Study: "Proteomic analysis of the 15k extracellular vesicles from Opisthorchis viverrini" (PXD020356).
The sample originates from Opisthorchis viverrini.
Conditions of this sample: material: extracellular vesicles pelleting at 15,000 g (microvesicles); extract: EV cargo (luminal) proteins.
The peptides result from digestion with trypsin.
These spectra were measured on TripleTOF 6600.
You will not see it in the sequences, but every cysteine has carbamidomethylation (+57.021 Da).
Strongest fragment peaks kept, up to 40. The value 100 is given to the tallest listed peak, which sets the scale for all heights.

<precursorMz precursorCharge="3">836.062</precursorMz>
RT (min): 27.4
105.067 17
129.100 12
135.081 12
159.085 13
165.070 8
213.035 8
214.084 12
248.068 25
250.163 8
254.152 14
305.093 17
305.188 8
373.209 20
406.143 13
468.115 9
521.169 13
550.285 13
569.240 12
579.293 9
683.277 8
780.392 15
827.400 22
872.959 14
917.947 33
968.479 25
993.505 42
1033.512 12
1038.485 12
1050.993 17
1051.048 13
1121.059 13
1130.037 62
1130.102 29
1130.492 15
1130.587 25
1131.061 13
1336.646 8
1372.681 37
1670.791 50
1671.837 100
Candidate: SCGTDGGQALVDALKDEQLNEASK [high]
Modifications: only the fixed ones
Elemental formula: C101H168N30O42S
Calculated mass: 2505.1653 Da
Explained intensity: 26%
Residues whose order the peaks leave open: S1-C2, G6-L10, V11-E21, A22-K24
Peak labels:
248.068 b2
305.093 b3
305.188 y3
406.143 b4
521.169 b5
780.392 y14(2+)
993.505 y19(2+)
1121.059 y22-18(2+)
1130.037 y22(2+)